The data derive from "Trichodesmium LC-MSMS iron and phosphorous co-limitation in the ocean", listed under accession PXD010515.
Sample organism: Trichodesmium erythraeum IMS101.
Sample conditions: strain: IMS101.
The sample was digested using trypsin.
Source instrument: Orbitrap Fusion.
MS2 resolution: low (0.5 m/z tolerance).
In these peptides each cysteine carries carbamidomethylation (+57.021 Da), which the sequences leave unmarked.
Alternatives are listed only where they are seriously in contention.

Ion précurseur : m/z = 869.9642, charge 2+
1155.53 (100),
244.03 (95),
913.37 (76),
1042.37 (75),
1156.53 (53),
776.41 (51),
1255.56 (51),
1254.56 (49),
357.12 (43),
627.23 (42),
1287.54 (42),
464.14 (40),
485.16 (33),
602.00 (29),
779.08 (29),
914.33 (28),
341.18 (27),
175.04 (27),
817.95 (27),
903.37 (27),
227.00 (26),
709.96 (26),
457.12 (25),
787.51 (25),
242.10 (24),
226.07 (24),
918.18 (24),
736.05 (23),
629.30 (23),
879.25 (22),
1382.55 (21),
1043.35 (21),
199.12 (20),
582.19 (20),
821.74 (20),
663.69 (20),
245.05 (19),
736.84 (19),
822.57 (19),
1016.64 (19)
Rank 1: DQLQVLEHFNQVLR, probability 99%
PTMs: none; Mass error: -1.4 ppm; Share of listed intensity explained: 56%; Bonds covered: 9 of 13; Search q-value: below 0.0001; Source protein: Ribonuclease, Rne/Rng family (Tery_0483, Q118Y5); Residues: 347-360; Organism: Trichodesmium erythraeum; Precursor neutral mass: 1737.914 Da; Order taken from the database: D1-Q2, N10-L13
Ions assigned: 175.04 -> y1; 629.30 -> y5; 776.41 -> y6; 913.37 -> y7; 1042.37 -> y8; 1155.53 -> y9; 1254.56 -> y10; 1382.55 -> y11; 244.03 -> b2; 357.12 -> b3; 485.16 -> b4; 226.07 -> b2-H2O; 227.00 -> b2-NH3; 457.12 -> a4; 914.33 -> y7 M+1; 1043.35 -> y8 M+1; 1156.53 -> y9 M+1